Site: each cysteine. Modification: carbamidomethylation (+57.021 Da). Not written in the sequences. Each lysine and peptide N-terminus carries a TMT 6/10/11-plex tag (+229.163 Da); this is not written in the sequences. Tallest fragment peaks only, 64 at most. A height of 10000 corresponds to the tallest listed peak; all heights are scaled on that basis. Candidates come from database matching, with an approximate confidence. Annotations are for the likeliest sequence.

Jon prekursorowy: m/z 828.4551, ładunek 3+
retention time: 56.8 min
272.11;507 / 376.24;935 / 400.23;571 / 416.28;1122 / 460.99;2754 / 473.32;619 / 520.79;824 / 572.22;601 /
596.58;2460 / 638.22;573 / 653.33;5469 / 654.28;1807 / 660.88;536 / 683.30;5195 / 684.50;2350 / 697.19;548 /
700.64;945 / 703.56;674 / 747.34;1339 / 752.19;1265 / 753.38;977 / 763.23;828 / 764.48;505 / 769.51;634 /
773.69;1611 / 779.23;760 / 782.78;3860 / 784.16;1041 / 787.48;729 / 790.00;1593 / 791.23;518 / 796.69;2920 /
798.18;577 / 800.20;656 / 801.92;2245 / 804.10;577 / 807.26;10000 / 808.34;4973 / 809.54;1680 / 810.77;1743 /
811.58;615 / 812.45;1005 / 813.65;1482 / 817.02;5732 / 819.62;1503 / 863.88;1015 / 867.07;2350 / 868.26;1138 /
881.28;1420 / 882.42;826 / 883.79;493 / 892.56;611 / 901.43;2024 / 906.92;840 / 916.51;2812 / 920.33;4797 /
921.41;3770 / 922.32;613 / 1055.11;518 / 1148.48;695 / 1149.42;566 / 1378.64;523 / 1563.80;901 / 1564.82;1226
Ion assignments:
  272.11 y2
  400.23 y3
  416.28 b2
  460.99 y9^2
  653.33 y6
  654.28 y6 M+1
  660.88 b11^2
  683.30 b5
  703.56 y14^2
  747.34 b13^2
  752.19 y7
  782.78 b14^2
  901.43 y18^2
  906.92 b17-18^2
  920.33 y9
  1563.80 b14
Leading candidate: VSPGLPSPNLEN[Deamidated]GAPAVGPVQPR
P(correct): 0.70
Precursor neutral mass: 2482.343 Da

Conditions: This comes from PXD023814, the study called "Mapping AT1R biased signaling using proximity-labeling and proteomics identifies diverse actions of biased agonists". The sample material stems from Homo sapiens. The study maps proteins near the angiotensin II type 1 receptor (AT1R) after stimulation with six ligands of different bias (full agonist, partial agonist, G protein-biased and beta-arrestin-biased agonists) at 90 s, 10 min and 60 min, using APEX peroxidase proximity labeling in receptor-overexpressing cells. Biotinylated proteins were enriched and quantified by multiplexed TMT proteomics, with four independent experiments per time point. Conditions of this sample: material: cells (streptavidin-enriched proximity-labeled proteins); genotype: doxycycline-inducible AT1R-APEX overexpression; extract: biotin-streptavidin enrichment; method: TMT multiplexed labeling, Orbitrap. The peptides result from digestion with trypsin. The fragmentation method was CID. The fragment scans are low resolution (about ±0.5 m/z).